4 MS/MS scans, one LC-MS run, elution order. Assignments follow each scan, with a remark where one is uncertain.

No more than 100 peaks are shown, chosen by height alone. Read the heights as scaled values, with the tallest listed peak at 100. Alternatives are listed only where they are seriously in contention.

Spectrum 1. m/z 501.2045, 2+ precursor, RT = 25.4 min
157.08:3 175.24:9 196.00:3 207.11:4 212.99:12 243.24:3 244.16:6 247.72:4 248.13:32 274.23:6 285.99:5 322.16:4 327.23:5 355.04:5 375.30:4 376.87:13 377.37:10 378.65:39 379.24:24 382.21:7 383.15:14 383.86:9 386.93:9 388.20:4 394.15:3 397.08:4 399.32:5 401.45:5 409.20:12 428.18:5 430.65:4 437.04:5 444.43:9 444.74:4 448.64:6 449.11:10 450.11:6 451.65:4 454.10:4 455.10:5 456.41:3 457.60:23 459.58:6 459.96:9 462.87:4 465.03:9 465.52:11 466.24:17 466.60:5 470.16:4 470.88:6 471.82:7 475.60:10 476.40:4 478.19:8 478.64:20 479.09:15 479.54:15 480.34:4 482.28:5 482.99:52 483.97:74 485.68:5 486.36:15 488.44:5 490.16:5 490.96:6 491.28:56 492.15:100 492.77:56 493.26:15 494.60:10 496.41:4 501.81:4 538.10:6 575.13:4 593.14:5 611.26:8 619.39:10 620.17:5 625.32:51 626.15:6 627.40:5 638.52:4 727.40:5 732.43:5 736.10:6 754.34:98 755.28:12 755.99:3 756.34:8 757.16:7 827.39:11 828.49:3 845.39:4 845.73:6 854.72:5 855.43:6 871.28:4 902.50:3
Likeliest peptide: SC[Carbamidomethyl]ESESFR [probable]
Chemical formula: C39H60N12O17S
Error: +2.4 ppm
Peak assignments: precursor-H2O²⁺ (492.15); y6 (754.34); y5 (625.32); b2 (248.13); y7²⁺ (457.60); y3 (409.20); y6+i (755.28); b7 (827.39); y1 (175.24); y5+i (626.15); b5 (593.14); y2 (322.16); b7+i (828.49); y1-H2O (157.08)

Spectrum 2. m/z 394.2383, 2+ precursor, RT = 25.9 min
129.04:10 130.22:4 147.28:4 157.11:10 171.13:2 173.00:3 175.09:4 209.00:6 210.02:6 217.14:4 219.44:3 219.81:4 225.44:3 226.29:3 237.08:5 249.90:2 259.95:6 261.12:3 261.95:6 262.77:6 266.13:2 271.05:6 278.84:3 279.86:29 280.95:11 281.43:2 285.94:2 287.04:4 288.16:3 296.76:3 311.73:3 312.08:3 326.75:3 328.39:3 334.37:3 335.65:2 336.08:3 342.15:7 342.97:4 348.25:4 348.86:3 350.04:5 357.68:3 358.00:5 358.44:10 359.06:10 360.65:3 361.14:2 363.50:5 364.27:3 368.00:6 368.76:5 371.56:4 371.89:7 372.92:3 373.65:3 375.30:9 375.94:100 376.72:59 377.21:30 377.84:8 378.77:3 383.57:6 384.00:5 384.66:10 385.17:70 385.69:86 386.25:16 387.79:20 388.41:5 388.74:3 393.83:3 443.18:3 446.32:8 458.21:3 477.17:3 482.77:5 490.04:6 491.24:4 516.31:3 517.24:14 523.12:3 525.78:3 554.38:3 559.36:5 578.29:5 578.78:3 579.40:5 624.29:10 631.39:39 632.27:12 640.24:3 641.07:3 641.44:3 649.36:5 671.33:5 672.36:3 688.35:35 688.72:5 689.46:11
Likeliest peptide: VGNASVIK [probable]
Chemical formula: C34H62N10O11
Error: +2.7 ppm
Peak assignments: precursor-H2O²⁺ (385.69); y6 (631.39); y7 (688.35); y5 (517.24); y6+i (632.27); a2 or y1-H2O (129.04); b2 (157.11); b7-NH3 (624.29); y4 (446.32); b4 (342.15); b3 (271.05)

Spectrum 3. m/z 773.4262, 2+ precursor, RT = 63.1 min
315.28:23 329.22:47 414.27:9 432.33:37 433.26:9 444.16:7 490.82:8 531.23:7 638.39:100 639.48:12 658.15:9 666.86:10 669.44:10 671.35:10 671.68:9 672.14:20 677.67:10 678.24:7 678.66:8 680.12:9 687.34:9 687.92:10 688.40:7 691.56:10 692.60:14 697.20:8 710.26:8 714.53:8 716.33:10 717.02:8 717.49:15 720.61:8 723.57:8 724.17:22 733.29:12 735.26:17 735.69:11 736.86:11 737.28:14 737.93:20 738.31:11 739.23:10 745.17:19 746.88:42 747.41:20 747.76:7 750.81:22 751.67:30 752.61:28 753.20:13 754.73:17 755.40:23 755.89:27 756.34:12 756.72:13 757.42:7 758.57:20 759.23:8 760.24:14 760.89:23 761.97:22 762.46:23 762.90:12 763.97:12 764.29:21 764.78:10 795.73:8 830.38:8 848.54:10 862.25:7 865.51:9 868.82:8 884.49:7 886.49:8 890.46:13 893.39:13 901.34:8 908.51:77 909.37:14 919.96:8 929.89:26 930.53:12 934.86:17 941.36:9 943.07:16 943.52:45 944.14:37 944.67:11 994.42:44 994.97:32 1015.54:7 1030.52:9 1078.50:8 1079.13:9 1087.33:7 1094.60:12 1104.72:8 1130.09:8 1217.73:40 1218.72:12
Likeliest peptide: unknown

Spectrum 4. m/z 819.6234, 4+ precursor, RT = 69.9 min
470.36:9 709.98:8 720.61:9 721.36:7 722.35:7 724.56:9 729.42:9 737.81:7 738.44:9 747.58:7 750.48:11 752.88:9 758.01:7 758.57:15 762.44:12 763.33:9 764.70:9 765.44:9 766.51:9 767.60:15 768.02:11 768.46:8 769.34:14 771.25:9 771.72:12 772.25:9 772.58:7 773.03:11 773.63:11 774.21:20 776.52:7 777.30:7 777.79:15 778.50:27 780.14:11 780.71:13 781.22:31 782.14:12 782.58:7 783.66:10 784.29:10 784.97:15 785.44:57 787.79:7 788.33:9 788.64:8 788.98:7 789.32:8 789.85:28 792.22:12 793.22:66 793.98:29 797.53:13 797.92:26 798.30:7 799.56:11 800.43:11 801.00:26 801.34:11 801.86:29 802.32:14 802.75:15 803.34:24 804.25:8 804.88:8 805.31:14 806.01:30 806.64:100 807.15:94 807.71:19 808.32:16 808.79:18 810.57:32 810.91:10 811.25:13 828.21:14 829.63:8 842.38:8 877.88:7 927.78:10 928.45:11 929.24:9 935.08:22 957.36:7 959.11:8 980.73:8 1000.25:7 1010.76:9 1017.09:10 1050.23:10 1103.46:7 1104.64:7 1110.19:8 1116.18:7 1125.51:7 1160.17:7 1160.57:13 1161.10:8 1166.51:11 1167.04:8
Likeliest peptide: no confident match

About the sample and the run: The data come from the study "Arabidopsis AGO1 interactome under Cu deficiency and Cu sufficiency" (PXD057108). The sample was prepared from Arabidopsis thaliana. The study searches for proteins interacting with ARGONAUTE 1 (AGO1) in Arabidopsis seedlings grown under copper deficiency or copper sufficiency. Twin-Strep-tagged AGO1 complexes from independent transgenic lines were affinity purified and identified by tandem MS, with a TST-GFP line as a control for nonspecific binding. Sample details: strain: Col-0; material: seedlings; time: 12 days growth; extract: Strep-Tactin affinity purification of TST-AGO1 complexes. Protein digestion was performed with trypsin. Fragmentation by CID; spectra measured on Orbitrap Fusion. Low-resolution MS/MS; allow 0.5 m/z on fragment masses.